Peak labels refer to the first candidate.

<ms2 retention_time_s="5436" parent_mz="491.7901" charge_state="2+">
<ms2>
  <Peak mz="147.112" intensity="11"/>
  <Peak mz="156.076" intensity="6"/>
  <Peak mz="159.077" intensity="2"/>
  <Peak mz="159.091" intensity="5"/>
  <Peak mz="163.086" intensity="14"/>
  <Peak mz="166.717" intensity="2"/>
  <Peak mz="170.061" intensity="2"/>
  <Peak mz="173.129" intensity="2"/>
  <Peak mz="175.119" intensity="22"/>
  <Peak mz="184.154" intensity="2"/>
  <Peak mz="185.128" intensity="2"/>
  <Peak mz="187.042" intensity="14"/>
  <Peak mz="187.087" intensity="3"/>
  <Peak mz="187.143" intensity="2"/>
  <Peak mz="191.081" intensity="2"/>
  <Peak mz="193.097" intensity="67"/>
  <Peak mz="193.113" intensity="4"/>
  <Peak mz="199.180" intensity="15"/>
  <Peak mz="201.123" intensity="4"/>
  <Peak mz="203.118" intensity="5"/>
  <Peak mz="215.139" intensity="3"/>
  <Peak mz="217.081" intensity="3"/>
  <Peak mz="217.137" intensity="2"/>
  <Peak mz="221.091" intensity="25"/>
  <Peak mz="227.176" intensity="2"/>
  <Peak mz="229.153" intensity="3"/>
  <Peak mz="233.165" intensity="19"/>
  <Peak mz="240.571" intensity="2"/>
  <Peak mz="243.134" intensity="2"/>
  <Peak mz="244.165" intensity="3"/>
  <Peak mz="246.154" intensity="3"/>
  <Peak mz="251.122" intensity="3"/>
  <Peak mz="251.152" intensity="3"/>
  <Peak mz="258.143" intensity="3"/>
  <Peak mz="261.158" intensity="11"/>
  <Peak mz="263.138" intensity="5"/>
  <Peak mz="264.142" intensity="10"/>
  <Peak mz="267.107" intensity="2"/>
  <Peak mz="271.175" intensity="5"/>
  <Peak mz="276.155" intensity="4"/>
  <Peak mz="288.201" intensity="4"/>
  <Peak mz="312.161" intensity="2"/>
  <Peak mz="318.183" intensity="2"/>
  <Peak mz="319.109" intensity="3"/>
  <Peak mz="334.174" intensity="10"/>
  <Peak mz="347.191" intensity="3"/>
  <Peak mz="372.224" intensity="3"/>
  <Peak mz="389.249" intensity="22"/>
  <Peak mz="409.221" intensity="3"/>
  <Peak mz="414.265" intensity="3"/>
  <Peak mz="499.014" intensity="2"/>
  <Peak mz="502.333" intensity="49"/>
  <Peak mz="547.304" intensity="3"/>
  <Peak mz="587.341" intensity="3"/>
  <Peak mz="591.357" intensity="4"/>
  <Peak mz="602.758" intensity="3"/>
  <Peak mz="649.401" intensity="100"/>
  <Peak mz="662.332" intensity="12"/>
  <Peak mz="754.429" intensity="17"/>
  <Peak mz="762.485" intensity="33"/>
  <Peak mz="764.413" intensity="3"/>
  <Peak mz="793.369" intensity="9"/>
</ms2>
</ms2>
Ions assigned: 175.119 y1; 288.201 y2; 389.249 y3; 502.333 y4; 649.401 y5; 762.485 y6; 221.091 b2; 334.174 b3; 271.175 y2-17; 372.224 y3-17; 193.097 a2; 187.143 internal LT-28; 215.139 internal LT; 233.165 internal IF-28; 261.158 internal IF
Top hit: GYIFLTLR
Assignment confidence: almost certain, 99%
PTMs: none; Calculated monoisotopic mass: 981.5648 Da; Precursor error: +0.9 ppm; Intensity explained: 63%; Backbone bonds with an ion: 6 of 7; Species: Rattus norvegicus; Order taken from the database: G1-Y2

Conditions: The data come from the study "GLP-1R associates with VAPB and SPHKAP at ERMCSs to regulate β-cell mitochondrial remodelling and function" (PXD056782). The sample under study is from Rattus norvegicus. Recorded for this sample: material: beta cell line (insulinoma cells); extract: anti-FLAG co-immunoprecipitate, on-bead tryptic digest. Proteins were digested with trypsin. Instrument and fragmentation method: Q Exactive, HCD.